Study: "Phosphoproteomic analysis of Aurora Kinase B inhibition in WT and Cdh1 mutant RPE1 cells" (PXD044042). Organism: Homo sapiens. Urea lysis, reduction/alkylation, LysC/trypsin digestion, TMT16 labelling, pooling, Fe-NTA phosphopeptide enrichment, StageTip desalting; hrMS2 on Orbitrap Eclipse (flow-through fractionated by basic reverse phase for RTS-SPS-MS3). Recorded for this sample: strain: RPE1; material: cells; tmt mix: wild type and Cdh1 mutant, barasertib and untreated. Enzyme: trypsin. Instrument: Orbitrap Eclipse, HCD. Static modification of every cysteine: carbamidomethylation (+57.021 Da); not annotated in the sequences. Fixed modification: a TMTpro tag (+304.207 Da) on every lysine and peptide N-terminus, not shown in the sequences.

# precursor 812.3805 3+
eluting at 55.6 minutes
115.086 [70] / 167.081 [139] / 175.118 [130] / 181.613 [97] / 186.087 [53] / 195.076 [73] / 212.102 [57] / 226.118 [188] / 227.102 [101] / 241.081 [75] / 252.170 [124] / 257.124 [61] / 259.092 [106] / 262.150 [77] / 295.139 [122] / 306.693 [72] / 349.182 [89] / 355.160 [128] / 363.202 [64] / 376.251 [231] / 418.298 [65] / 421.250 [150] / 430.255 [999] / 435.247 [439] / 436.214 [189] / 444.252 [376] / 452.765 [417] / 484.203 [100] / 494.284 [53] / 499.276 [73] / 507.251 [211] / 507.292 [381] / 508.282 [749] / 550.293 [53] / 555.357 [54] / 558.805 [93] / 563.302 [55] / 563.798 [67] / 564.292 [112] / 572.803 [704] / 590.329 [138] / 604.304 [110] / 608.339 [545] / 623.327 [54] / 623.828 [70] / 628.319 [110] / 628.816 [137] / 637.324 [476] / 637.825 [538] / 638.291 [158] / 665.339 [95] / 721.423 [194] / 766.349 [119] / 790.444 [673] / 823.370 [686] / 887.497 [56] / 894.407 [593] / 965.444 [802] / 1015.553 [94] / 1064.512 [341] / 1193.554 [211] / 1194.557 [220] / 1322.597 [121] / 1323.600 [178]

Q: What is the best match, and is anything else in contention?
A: AMTLS[Phospho]PQEEVAAGQMASSSR
Estimated probability: 0.99
Alternatives: none in contention

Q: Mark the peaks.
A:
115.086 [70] ? / 167.081 [139] ? / 175.118 [130] y1 / 181.613 [97] ? / 186.087 [53] int GQ / 195.076 [73] ? / 212.102 [57] ? / 226.118 [188] int PQ / 227.102 [101] ? / 241.081 [75] int EE-H2O / 252.170 [124] ? / 257.124 [61] int AGQ / 259.092 [106] int EE / 262.150 [77] y2 / 295.139 [122] ? / 306.693 [72] ? / 349.182 [89] y3 / 355.160 [128] int PQE / 363.202 [64] ? / 376.251 [231] b1 / 418.298 [65] ? / 421.250 [150] ? / 430.255 [999] ? / 435.247 [439] ? / 436.214 [189] y4 / 444.252 [376] ? / 452.765 [417] ? / 484.203 [100] int PQEE / 494.284 [53] ? / 499.276 [73] ? / 507.251 [211] y5 / 507.292 [381] b2 / 508.282 [749] ? / 550.293 [53] ? / 555.357 [54] ? / 558.805 [93] ? / 563.302 [55] ? / 563.798 [67] ? / 564.292 [112] ? / 572.803 [704] ? / 590.329 [138] b3-H2O / 604.304 [110] ? / 608.339 [545] b3 / 623.327 [54] ? / 623.828 [70] ? / 628.319 [110] ? / 628.816 [137] ? / 637.324 [476] ? / 637.825 [538] ? / 638.291 [158] y6 / 665.339 [95] ? / 721.423 [194] b4 / 766.349 [119] y7 / 790.444 [673] b5-H3PO4 / 823.370 [686] y8 / 887.497 [56] b6-H3PO4 / 894.407 [593] y9 / 965.444 [802] y10 / 1015.553 [94] b7-H3PO4 / 1064.512 [341] y11 / 1193.554 [211] y12 / 1194.557 [220] y12 M+1 / 1322.597 [121] y13 / 1323.600 [178] y13 M+1

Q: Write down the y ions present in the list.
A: y1, y2, y3, y4, y5, y6, y7, y8, y9, y10, y11, y12 and y13.

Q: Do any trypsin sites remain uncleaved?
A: No, none.

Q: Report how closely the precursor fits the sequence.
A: That is an error of +0.1 ppm, since the calculated m/z is 812.3804.

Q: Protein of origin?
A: Transforming acidic coiled-coil-containing protein 3 (TACC3, Q9Y6A5), residues 313 to 332.